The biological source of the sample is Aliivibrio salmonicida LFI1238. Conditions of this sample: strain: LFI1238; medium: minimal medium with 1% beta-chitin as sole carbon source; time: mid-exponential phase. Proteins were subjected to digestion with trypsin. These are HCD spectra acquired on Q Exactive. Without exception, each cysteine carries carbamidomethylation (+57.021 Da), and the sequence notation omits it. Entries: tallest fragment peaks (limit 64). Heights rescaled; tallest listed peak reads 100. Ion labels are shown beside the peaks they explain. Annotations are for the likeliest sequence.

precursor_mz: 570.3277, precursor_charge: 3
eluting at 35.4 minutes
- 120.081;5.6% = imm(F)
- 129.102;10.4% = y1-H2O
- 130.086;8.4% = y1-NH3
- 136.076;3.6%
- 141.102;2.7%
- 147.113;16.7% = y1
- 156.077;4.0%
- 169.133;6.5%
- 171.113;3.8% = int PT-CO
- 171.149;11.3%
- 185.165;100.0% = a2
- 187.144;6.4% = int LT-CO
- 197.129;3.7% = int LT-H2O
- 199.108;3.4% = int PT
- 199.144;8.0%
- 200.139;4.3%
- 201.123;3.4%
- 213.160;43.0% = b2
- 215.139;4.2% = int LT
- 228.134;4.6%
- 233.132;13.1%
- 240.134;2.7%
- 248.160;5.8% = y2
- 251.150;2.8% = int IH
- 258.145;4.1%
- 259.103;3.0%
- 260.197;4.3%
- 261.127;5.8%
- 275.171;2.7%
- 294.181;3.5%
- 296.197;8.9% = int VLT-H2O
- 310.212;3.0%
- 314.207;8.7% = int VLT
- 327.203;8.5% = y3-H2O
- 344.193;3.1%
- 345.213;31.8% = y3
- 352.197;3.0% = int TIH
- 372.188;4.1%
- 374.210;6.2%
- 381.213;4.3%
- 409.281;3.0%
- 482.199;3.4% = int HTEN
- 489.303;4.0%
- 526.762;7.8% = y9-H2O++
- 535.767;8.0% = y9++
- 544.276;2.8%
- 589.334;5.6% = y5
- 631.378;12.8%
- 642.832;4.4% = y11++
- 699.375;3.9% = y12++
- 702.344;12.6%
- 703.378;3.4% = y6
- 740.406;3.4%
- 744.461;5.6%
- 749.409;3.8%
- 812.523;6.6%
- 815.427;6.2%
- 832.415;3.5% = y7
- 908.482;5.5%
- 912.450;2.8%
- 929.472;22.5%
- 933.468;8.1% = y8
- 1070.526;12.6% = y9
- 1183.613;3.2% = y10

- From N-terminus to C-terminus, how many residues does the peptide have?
  Peptide length = 15 residues.

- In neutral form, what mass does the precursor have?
  First m/z − 1.00728, then × 3: 1707.961 Da.

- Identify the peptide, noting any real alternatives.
  1. VIVLTIHTENPFPTK [99%]

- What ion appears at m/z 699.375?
  The ion y12++ gives the peak at m/z 699.375; it corresponds to the last 12 residues (LTIHTENPFPTK), charge 2+.

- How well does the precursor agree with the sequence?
  The calculated m/z comes out at 570.3259, for an error of +3.1 ppm.

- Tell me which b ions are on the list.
  b2.

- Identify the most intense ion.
  m/z 185.165 is a2: the first 2 residues (VI), charge 1+, minus CO.